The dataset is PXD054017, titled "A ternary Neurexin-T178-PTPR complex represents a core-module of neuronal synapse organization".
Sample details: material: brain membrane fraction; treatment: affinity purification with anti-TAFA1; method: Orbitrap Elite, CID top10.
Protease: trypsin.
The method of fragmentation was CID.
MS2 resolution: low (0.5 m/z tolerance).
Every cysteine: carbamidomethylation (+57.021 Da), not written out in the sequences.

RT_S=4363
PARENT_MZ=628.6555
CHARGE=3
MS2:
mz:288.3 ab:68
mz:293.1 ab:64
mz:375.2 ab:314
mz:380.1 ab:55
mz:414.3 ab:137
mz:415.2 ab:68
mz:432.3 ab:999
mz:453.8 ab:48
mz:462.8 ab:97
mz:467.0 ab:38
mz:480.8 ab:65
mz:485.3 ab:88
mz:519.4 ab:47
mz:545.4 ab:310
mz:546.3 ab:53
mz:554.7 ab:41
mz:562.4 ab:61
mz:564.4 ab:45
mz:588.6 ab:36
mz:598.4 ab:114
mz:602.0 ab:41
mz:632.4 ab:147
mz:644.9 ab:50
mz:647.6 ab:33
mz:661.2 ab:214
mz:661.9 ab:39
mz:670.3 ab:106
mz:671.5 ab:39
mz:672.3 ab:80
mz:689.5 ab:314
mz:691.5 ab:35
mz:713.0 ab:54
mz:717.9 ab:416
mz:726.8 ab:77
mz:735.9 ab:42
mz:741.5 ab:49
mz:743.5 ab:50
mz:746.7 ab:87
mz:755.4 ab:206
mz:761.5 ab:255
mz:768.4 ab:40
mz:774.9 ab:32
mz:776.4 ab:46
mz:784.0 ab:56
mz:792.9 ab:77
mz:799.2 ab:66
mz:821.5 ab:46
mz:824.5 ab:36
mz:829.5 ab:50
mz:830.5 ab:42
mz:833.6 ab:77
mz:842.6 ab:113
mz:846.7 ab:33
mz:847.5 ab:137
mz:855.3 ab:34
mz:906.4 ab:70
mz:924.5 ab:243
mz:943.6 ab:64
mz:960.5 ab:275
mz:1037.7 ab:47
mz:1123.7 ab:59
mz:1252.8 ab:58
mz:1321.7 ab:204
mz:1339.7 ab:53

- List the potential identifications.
  AEVNAGFSAIYESIGSLR
Match confidence: 99%
Next best: none

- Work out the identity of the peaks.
  m/z 432.3: y4+
m/z 717.9: b14-H2O++
m/z 689.5: b7+
m/z 375.2: y3+
m/z 545.4: y5+
m/z 960.5: b10+
m/z 761.5: y7+
m/z 924.5: y8+
m/z 755.4: b15++
m/z 1321.7: b13-H2O+
m/z 632.4: y6+
m/z 414.3: b4+
m/z 847.5: b9+
m/z 598.4: y11++
m/z 842.6: y16++
m/z 670.3: b13++
m/z 462.8: y8++
m/z 485.3: b5+
m/z 746.7: b15-H2O++
m/z 792.9: y15++
m/z 288.3: y2+
m/z 480.8: b10++
m/z 943.6: b10-NH3+
m/z 562.4: b11++
m/z 1123.7: b11+
m/z 1252.8: b12+
m/z 1339.7: b13+
m/z 546.3: y5+ isotope
m/z 829.5: b9-H2O+
m/z 743.5: y7-H2O+
m/z 1037.7: y9+
m/z 519.4: y9++
m/z 776.4: b8+
m/z 735.9: y14++

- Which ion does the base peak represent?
  The ion at m/z 432.3 is y4+, corresponding to the last 4 residues (GSLR), charge 1+.

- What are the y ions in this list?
  y2, y3, y4, y5, y6, y7, y8, y9, y11, y14, y15 and y16.

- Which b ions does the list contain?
  b4, b5, b7, b8, b9, b10, b11, b12, b13 and b15.